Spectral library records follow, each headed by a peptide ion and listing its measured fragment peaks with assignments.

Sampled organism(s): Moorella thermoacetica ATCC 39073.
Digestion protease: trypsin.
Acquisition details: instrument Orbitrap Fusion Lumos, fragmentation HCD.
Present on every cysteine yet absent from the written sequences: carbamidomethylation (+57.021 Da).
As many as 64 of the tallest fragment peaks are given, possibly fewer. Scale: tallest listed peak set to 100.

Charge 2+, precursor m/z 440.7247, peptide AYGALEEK
120.081 8
129.103 14 y(1)-H2O
130.087 6 y(1)-NH3
136.076 100 imm Y
147.113 12 y(1)
157.134 2
165.102 2
172.116 5
175.120 3
178.252 2
197.129 3
207.113 92 a(2)
215.139 2 int(LE-CO)
217.137 17
221.092 4 int(YG)
235.108 10 b(2)
240.134 6
242.150 11 int(GAL)
243.134 8 int(LE)
245.132 4
258.110 2
258.145 20 y(2)-H2O
259.091 3 int(EE)
272.172 3
276.156 25 y(2)
292.129 9 b(3)
309.157 3
343.199 4
366.174 3
366.666 3
371.193 9 int(GALE)
372.175 4 int(LEE)
375.180 3
376.652 25
387.190 16 y(3)-H2O
397.159 6
399.694 3
405.200 11 y(3)
431.695 23
432.187 25
450.202 3
462.236 3
486.203 2
500.231 3
518.283 13 y(4)
530.194 3
547.219 5
548.205 3
565.220 3
589.319 9 y(5)
618.256 11
619.244 3
621.259 2
628.330 3 y(6)-H2O
636.267 8
637.235 2
646.341 91 y(6)
655.243 3
697.287 2
716.314 3
731.339 5
749.349 6
752.297 15
809.405 11 y(7)
Confidence: firm